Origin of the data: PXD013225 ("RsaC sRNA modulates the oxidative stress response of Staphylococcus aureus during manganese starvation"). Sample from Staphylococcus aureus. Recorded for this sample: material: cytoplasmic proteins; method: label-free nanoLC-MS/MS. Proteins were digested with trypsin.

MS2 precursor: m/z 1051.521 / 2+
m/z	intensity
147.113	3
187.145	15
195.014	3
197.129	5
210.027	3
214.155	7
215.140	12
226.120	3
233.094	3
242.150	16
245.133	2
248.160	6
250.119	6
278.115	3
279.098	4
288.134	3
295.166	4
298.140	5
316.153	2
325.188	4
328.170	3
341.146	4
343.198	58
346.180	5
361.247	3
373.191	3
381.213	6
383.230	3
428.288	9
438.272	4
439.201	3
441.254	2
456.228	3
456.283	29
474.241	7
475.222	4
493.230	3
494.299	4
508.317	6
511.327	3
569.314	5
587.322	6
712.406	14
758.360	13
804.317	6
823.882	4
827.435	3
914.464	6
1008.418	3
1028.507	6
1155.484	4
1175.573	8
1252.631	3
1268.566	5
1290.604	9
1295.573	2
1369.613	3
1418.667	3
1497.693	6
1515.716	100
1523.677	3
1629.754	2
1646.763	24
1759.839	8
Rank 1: TLQIMPQDFNSDGFFITK (high)
Modified residues: none; Chemical formula: C96H144N22O29S; Monoisotopic mass: 2101.0190 Da; Explained intensity: 78%; Bonds covered: 15 of 17; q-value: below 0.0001; Residues whose order the peaks leave open: T1-L2, G13-F14
What each peak is: 147.113 (y1) | 248.160 (y2) | 361.247 (y3) | 508.317 (y4) | 712.406 (y6) | 827.435 (y7) | 914.464 (y8) | 1028.507 (y9) | 1175.573 (y10) | 1290.604 (y11) | 1418.667 (y12) | 1515.716 (y13) | 758.360 (y13²⁺) | 1646.763 (y14) | 823.882 (y14²⁺) | 1759.839 (y15) | 215.140 (b2) | 343.198 (b3) | 456.283 (b4) | 587.322 (b5) | 1497.693 (y13-H2O) | 197.129 (b2-H2O) | 325.188 (b3-H2O) | 438.272 (b4-H2O) | 569.314 (b5-H2O) | 187.145 (a2) | 428.288 (a4) | 214.155 (internal LQ-CO) | 226.120 (internal PQ) | 242.150 (internal LQ) | 245.133 (internal IM) | 341.146 (internal PQD) | 373.191 (internal QIM)